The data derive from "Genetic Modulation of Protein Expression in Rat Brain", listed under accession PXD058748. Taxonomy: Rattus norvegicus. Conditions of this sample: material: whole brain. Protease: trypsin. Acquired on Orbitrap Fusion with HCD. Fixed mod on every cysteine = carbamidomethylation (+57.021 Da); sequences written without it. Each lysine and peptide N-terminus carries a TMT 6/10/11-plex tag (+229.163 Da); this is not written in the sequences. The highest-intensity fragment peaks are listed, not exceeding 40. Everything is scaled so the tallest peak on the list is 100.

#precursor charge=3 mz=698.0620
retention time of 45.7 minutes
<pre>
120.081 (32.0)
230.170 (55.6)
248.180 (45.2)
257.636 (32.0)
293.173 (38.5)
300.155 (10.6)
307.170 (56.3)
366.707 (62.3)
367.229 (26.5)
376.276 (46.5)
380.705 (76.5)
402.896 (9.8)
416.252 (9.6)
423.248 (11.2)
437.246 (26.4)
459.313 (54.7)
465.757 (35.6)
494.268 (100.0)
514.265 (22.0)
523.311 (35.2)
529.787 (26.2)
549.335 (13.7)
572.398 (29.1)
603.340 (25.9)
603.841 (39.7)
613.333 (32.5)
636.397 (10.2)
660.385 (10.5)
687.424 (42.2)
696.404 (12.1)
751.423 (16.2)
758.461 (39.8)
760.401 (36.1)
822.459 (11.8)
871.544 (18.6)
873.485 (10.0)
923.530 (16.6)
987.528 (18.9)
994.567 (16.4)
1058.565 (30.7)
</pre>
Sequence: HM[Oxidation]VFLGGAVLADIM[Oxidation]K [99%]
Modifications: oxidation on M2 and oxidation on M14 | Chemical formula: C89[13C]8H160N20[15N]2O24S2 | Calculated monoisotopic mass: 2091.1626 Da | Intensity explained: 80% | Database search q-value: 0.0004 | Source protein: Actin-related protein 2 (Actr2, Q5M7U6) | Protein's organism: Rattus norvegicus | Precursor neutral mass: 2091.164 Da | Order taken from the database: V9-L10
Labelled peaks: immonium F at 120.08 | intact tag at 230.17 | b_2++ at 257.64 | int(LAD) at 300.16 | b_3++ at 307.17 | b_1 at 367.23 | y_1 at 376.28 | b_4++ at 380.71 | b_5++ at 437.25 | y_2-CH4SO at 459.31 | b_6++ at 465.76 | b_7++ at 494.27 | b_2 at 514.27 | y_2 at 523.31 | b_8++ at 529.79 | b_3-CH4SO at 549.34 | y_3-CH4SO at 572.40 | b_3 at 613.33 | y_3 at 636.40 | y_4-CH4SO at 687.42 | b_4-CH4SO at 696.40 | y_4 at 751.42 | y_5-CH4SO at 758.46 | b_4 at 760.40 | y_5 at 822.46 | y_6-CH4SO at 871.54 | b_5 at 873.49 | b_7-CH4SO at 923.53 | b_7 at 987.53 | b_8-CH4SO at 994.57 | b_8 at 1058.57